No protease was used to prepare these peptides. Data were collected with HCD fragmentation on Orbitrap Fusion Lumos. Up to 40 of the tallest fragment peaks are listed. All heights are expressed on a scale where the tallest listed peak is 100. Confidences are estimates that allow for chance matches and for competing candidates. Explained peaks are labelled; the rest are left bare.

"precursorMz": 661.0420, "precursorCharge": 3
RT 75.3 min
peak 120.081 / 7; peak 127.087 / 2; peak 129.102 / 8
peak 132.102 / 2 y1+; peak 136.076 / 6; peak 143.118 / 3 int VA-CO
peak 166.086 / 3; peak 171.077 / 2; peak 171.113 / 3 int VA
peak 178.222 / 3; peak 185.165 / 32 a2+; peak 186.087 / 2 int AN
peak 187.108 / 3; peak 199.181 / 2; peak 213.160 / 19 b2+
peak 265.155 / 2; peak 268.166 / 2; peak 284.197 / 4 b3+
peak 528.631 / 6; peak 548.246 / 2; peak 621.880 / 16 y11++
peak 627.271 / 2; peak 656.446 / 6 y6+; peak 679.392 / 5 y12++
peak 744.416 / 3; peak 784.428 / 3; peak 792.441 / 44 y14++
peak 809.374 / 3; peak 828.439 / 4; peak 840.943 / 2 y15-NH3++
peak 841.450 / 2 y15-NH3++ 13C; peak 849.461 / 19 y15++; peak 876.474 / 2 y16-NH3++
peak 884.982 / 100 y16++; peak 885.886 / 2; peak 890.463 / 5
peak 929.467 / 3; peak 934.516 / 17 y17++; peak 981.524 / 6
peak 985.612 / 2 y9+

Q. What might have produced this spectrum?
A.
1. IVANPEDTRSLEARIIAL: 99%

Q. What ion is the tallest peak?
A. The ion observed at m/z 884.982 is y16++. It represents the last 16 residues (ANPEDTRSLEARIIAL), charge 2+.

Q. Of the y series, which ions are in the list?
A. y1, y6, y9, y11, y12, y14, y15, y16 and y17.

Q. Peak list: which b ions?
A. b2 and b3.

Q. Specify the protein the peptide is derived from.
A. Small ribosomal subunit protein uS15m (MRPS15, P82914), residues 115 to 132.